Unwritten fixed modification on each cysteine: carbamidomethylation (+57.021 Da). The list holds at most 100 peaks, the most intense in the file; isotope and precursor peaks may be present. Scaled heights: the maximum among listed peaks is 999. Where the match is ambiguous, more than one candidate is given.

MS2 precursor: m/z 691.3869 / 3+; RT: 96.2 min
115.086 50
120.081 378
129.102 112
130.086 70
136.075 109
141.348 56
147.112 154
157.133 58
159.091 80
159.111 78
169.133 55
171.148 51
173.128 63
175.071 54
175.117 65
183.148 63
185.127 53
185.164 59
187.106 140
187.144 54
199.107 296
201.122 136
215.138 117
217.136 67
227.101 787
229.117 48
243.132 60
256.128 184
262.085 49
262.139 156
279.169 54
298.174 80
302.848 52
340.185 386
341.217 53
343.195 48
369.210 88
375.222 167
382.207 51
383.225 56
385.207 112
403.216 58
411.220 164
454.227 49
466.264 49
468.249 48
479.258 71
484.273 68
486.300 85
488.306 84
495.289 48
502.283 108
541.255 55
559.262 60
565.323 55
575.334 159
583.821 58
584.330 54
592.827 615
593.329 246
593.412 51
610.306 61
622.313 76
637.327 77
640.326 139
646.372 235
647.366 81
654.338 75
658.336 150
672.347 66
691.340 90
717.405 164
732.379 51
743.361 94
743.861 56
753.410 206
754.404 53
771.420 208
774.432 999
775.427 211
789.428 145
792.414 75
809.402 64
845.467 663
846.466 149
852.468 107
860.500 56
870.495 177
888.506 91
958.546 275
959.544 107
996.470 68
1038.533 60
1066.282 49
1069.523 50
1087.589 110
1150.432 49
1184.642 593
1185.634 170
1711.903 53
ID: VSSISTTLVPELAGAASILDK (prob. 99%)
Modifications: none | Molecular formula: C91H158N22O32 | Theoretical neutral mass: 2071.1413 Da | Matched intensity: 67% | Taxon: Marchantia polymorpha | Order not fixed by the main ion series: V1-S2, S3-L8
Assigned peaks: 129.102 (y1-H2O); 130.086 (y1-NH3); 147.112 (y1); 157.133 (int(LA-CO)); 159.111 (a2); 173.128 (int(SI-CO)); 175.071 (int(SS)); 185.127 (int(LA)); 187.106 (b2); 187.144 (int(TL-CO)); 199.107 (int(PE-CO)); 201.122 (int(SI)); 215.138 (int(TL)); 227.101 (int(PE)); 229.117 (int(LD)); 243.132 (int(EL)); 256.128 (b3-H2O); 262.139 (y2); 279.169 (y5-H2O 2+); 340.185 (int(PEL)); 343.195 (int(AASI)); 369.210 (b4-H2O); 375.222 (y3); 403.216 (int(ISTT)); 411.220 (int(PELA)); 488.306 (y4); 575.334 (y5); 583.821 (y12-H2O 2+); 592.827 (y12 2+); 593.329 (y12 2+ M+1); 646.372 (y6); 658.336 (b7-H2O); 717.405 (y7); 771.420 (b8-H2O); 774.432 (y8); 789.428 (b8); 845.467 (y9); 846.466 (y9 M+1); 860.500 (a9); 870.495 (b9-H2O); 888.506 (b9); 958.546 (y10); 959.544 (y10 M+1); 1087.589 (y11); 1184.642 (y12)

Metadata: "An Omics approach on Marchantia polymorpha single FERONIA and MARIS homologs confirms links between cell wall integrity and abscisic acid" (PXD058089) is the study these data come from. Organism of origin: Marchantia polymorpha. Experimental condition: run type: fraction series; material: thallus with rhizoids; pooled conditions: Tak-1, Tak-2, Mpfer-1, Mpmri-1; extract: strong cation exchange fractionation; fraction: SCX fraction 6. The proteins were cleaved with trypsin. For these measurements the instrument was Q Exactive Plus and fragmentation was done by HCD.